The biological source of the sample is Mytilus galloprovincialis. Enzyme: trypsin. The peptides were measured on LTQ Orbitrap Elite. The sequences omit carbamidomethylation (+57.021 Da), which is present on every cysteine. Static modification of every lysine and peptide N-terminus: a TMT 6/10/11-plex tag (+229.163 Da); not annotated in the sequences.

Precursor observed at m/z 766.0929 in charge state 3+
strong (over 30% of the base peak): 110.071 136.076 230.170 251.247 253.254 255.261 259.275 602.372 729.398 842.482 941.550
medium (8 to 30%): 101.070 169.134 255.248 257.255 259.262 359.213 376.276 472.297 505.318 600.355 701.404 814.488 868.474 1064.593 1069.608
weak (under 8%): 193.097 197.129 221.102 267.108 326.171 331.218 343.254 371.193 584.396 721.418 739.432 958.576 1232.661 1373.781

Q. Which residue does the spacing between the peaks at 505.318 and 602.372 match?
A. The residue matching the gap of 97.054 is proline (P), residue mass 97.053.

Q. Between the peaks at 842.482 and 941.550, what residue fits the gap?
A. Gap of 99.068 observed, consistent with residue mass 99.068 for valine (V).

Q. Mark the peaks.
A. 376.28 is y1 | 505.32 is y2 | 602.37 is y3 | 739.43 is y4 | 868.47 is y5 | 1064.59 is y7 | 359.21 is b1 | 472.30 is b2 | 600.36 is b3 | 729.40 is b4 | 842.48 is b5 | 941.55 is b6 | 1069.61 is b7 | 721.42 is y4-18 | 331.22 is a1 | 701.40 is a4 | 814.49 is a5 | 169.13 is internal PV-28 | 197.13 is internal PV | 267.11 is internal EH | 326.17 is internal PVE | 371.19 is internal LQE | 101.07 is immonium Q | 110.07 is immonium H | 136.08 is immonium Y | 230.17 is whole tag

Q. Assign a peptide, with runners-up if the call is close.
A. ELQELVQYPVEHPEK
Match probability: 99%

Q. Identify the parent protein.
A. Transitional endoplasmic reticulum ATPase (MGAL_10B073396, A0A8B6DJV9), residues 429 to 443.

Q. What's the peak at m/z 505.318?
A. The annotation at m/z 505.318 is y2, which stands for the last 2 residues (EK), charge 1+.

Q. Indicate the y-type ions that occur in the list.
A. y1, y2, y3, y4, y5 and y7.

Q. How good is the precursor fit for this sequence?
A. A theoretical m/z of 766.0912 puts the error at +2.3 ppm.